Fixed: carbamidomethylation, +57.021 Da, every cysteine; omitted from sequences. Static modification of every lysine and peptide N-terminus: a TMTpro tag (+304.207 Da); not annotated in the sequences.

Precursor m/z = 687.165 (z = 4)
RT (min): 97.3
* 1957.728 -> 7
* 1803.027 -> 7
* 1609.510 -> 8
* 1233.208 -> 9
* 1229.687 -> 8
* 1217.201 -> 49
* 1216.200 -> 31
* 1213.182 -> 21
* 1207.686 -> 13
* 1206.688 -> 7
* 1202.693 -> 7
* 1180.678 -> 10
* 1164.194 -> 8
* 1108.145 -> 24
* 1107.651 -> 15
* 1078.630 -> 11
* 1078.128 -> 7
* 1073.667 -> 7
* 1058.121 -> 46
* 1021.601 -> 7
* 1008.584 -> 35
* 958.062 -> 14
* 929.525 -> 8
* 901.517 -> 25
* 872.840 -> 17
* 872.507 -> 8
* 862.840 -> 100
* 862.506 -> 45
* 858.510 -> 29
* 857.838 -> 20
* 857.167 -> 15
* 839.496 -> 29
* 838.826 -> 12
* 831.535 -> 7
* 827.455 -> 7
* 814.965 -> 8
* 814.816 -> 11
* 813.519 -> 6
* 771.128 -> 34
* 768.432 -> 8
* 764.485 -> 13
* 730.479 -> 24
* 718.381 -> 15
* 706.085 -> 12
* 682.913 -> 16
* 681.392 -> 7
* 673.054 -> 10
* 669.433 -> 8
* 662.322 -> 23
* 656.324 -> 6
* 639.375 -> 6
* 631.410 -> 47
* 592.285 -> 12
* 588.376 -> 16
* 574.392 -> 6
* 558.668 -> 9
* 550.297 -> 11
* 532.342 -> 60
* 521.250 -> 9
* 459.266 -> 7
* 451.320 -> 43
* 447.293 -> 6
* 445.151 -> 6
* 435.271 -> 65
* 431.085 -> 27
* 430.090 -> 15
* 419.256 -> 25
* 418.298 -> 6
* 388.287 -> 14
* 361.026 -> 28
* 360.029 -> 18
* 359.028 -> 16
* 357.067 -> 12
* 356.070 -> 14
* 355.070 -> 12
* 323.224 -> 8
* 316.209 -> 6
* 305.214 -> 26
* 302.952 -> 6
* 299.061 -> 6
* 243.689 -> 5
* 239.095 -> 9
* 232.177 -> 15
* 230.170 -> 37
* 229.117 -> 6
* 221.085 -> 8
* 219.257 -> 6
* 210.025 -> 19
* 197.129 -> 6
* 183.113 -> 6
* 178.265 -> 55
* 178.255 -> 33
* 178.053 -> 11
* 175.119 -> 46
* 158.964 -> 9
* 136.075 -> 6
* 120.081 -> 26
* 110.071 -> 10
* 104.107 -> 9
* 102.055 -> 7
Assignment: NLVVTIEEKKEDFLR (confidence 99%)
PTMs: only the fixed ones; Molecular formula: C106[13C]21H212N24[15N]6O35; Calculated monoisotopic mass: 2744.6258 Da; Bond coverage: 10 of 14; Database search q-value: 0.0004; Protein: Guanylate-binding protein 7 (Gbp7, Q91Z40); Protein positions: 382-396
Ion assignments: y3 435.271, b2 532.342, b3 631.410, y1 175.119, y12 2+ 1058.121, y11 2+ 1008.584, b12 3+ 771.128, cleaved tag 305.214, imm(F) 120.081, y9 2+ 901.517, b1 419.256, y13 2+ M+1 1108.145, b4 730.479, b14 3+ 857.838, precursor-NH3 4+ 682.913, y13 2+ 1107.651, y10 2+ 958.062, y4 550.297, y14 2+ 1164.194, b8 1202.693, imm(E) 102.055, b5-H2O 813.519

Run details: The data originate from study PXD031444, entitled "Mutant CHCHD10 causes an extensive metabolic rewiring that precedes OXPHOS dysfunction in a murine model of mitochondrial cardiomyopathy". The sample is from Mus musculus. The sample: material: heart. Digestion: trypsin. Tandem mass spectra were obtained on Orbitrap Fusion Lumos by means of HCD fragmentation.